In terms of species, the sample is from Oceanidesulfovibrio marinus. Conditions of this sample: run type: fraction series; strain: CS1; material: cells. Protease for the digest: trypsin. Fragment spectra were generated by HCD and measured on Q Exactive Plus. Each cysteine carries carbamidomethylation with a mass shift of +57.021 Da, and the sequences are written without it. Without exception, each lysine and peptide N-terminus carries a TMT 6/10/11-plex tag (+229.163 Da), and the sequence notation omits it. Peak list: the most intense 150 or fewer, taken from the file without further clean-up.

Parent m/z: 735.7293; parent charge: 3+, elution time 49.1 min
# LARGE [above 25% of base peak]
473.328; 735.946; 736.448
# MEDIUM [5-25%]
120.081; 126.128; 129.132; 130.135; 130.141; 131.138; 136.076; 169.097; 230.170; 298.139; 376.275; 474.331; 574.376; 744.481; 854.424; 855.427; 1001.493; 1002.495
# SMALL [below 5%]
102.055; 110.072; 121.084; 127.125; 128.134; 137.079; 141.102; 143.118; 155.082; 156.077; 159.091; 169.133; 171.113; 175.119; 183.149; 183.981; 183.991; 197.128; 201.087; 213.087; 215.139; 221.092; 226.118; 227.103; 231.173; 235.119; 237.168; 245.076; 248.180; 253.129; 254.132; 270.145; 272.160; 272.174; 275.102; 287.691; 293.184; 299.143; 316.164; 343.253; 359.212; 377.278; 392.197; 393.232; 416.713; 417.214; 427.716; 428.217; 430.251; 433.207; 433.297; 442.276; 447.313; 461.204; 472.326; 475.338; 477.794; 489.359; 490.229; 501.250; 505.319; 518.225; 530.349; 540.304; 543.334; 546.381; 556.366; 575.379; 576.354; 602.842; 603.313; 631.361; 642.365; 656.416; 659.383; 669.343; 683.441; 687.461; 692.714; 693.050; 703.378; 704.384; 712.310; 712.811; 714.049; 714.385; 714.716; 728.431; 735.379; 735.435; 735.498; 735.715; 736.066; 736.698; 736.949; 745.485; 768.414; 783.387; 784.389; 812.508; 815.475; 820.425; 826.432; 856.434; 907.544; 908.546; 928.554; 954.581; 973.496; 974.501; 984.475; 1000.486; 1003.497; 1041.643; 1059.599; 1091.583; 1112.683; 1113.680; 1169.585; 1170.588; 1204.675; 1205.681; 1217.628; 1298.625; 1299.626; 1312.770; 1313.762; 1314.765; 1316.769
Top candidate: YFENAFPAEYGITPK [secure]
Formula: C100[13C]8H155N19[15N]2O28
Calculated monoisotopic mass: 2204.1560 Da
Precursor mass error: +4.6 ppm
Matched intensity: 49%
Cleavages seen: 13 of 14
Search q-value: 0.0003
Source protein: Threonine synthase (thrC, A0A6P1ZHD2)
Position in protein: 415-429
Observed mass: 2204.166 Da
Specificity: one end was not made by the enzyme
Marked peaks: 102.055 immonium E, 120.081 immonium F, 121.084 immonium F iso1, 126.128 reporter, 127.125 reporter, 128.134 reporter, 129.132 reporter, 130.135 reporter, 130.141 reporter, 131.138 reporter, 136.076 immonium Y, 137.079 immonium Y iso1, 141.102 internal PA-CO, 143.118 internal GI-CO, 169.097 internal PA, 171.113 internal GI, 197.128 internal IT-H2O, 201.087 internal AE, 215.139 internal IT, 221.092 internal YG, 230.170 tag ion, 231.173 tag ion iso1, 237.168 y2++, 272.160 internal GIT, 287.691 y3++, 298.139 internal PAE, 299.143 internal PAE iso1, 316.164 internal AFP, 376.275 y1, 377.278 y1 iso1, 393.232 b1, 461.204 internal PAEY, 473.328 y2, 474.331 y2 iso1, 475.338 y2 iso2, 518.225 internal PAEYG, 540.304 b2, 556.366 y3-H2O, 574.376 y3, 575.379 y3 iso1, 602.842 y9++, 669.343 b3, 687.461 y4, 703.378 y11-NH3++, 744.481 y5, 745.485 y5 iso1, 783.387 b4, 784.389 b4 iso1, 826.432 a5, 854.424 b5, 855.427 b5 iso1, 856.434 b5 iso2, 907.544 y6, 908.546 y6 iso1, 973.496 a6, 974.501 a6 iso1, 984.475 b6-NH3, 1001.493 b6, 1002.495 b6 iso1, 1003.497 b6 iso2, 1169.585 b8, 1170.588 b8 iso1, 1204.675 y9, 1205.681 y9 iso1, 1298.625 b9, 1299.626 b9 iso1